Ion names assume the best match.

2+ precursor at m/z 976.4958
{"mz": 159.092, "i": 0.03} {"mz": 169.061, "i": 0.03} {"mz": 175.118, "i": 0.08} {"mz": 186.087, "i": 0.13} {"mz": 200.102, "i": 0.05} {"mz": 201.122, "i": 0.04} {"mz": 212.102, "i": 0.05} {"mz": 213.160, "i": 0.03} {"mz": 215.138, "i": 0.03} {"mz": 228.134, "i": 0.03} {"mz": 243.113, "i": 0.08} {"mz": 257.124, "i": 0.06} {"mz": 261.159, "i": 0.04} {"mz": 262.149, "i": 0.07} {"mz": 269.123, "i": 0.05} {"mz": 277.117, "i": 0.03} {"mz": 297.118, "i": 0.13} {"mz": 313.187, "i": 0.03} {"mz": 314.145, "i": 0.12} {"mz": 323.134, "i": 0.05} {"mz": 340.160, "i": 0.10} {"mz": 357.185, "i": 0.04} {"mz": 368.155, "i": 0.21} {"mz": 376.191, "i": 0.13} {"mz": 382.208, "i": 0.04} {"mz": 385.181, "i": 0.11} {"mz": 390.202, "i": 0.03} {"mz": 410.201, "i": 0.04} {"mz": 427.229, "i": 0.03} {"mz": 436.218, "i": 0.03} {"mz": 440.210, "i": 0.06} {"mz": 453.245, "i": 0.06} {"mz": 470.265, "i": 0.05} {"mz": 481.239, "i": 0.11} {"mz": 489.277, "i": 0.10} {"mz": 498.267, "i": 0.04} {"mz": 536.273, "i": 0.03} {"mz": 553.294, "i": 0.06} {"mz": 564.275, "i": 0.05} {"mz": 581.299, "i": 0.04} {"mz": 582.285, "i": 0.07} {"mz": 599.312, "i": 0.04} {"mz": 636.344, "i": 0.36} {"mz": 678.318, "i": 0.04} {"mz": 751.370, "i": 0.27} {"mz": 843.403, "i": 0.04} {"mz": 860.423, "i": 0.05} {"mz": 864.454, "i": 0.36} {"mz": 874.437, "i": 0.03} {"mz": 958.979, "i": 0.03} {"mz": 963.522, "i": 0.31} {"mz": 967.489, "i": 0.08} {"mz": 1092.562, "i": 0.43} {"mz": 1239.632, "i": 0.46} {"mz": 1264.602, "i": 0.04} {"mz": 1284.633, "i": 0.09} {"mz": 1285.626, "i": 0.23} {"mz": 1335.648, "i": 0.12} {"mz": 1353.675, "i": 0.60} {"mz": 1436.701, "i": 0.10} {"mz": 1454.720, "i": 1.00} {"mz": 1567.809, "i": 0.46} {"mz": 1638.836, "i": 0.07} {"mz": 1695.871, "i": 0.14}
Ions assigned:
ion	m/z
y1	175.118
y2	262.149
y3	376.191
y4	489.277
y5	636.344
y6	751.370
y7	864.454
y8	963.522
y9	1092.562
y10	1239.632
y11	1353.675
y12	1454.720
y13	1567.809
y14	1638.836
y15	1695.871
b2	186.087
b3	257.124
b4	314.145
b5	385.181
b6	498.267
b7	599.312
b9	860.423
y12-H2O	1436.701
b2-NH3	169.061
b4-NH3	297.118
b5-NH3	368.155
b6-NH3	481.239
b7-H2O	581.299
b7-NH3	582.285
b9-NH3	843.403
a5	357.185
precursor-H2O²⁺	967.489
int AGA	200.102
int VL	213.160
int LT	215.138
int LN	228.134
int FL	261.159
int FE	277.117
int AGAL	313.187
Likeliest peptide: ANAGALTNFEVLDFLNSR
Chance of being right: 98%
Close rivals: n/a
Error: -1.5 ppm; Explained intensity: 82%; Bonds covered: 16 of 17; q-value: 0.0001; Observed mass: 1950.977 Da; Residues whose order the peaks leave open: A1-N2

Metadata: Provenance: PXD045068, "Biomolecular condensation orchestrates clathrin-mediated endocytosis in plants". Taxonomy: Arabidopsis thaliana. Recorded for this sample: strain: PSB-D; material: cell suspension culture. Enzyme: trypsin. Run on Q Exactive.